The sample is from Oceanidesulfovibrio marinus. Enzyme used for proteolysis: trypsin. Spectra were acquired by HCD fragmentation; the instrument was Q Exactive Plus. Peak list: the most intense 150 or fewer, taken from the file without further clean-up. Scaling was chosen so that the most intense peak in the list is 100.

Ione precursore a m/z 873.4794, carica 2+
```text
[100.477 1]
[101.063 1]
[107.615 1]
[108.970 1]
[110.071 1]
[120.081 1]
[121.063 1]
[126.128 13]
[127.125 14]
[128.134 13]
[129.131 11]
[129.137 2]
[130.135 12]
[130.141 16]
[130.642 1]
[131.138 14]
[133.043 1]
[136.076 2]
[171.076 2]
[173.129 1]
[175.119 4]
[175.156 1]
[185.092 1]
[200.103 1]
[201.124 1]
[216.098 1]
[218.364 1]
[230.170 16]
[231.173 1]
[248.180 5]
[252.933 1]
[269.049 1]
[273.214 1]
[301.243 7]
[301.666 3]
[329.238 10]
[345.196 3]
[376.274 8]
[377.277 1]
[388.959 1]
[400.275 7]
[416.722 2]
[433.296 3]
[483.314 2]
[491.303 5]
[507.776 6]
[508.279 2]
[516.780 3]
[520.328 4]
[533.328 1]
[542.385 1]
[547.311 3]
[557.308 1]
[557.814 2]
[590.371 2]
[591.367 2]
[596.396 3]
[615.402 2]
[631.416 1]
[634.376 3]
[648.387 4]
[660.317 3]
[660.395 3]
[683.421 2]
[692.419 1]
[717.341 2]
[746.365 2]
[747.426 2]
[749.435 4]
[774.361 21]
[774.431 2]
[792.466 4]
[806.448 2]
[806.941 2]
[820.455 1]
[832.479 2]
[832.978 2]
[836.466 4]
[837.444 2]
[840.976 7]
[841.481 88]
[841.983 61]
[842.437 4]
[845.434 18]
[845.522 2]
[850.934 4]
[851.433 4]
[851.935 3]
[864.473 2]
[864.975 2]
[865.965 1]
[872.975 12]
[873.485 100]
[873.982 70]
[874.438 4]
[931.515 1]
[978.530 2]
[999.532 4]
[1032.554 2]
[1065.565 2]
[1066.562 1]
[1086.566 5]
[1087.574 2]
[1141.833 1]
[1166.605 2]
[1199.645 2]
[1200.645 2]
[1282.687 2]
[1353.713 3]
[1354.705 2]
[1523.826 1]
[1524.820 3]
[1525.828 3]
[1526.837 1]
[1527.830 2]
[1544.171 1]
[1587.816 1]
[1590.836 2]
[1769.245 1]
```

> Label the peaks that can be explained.
| m/z | ion |
|---|---|
| 126.128 | reporter |
| 127.125 | reporter |
| 128.134 | reporter |
| 129.131 | reporter |
| 129.137 | reporter |
| 130.135 | reporter |
| 130.141 | reporter |
| 131.138 | reporter |
| 136.076 | imm. Y |
| 216.098 | int(GAS) |
| 230.170 | tag ion |
| 231.173 | tag ion isotope |
| 301.243 | a1 |
| 329.238 | b1 |
| 376.274 | y1 |
| 377.277 | y1 isotope |
| 400.275 | b2 |
| 433.296 | y2 |
| 483.314 | b3-CH4SO |
| 520.328 | y3 |
| 547.311 | b3 |
| 591.367 | y4 |
| 596.396 | b4-CH4SO |
| 648.387 | y5 |
| 660.395 | b4 |
| 747.426 | b5 |
| 749.435 | y6 |
| 836.466 | y7 |
| 841.481 | prec-CH4SO(2+) |
| 841.983 | prec-CH4SO(2+) isotope |
| 864.473 | prec-H2O(2+) |
| 864.975 | prec-H2O(2+) isotope |
| 999.532 | y8 |
| 1086.566 | y9 |
| 1087.574 | y9 isotope |
| 1199.645 | y10 |
| 1200.645 | y10 isotope |
| 1282.687 | y11-CH4SO |
| 1353.713 | y12-CH4SO |
| 1354.705 | y12-CH4SO isotope |

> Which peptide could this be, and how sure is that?
(tmt)-VAM(ox)LSYSTGASGK(tmt) [0.99]

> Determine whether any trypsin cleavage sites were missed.
None.

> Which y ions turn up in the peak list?
y1, y2, y3, y4, y5, y6, y7, y8, y9 and y10.

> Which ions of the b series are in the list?
b1, b2, b3, b4 and b5.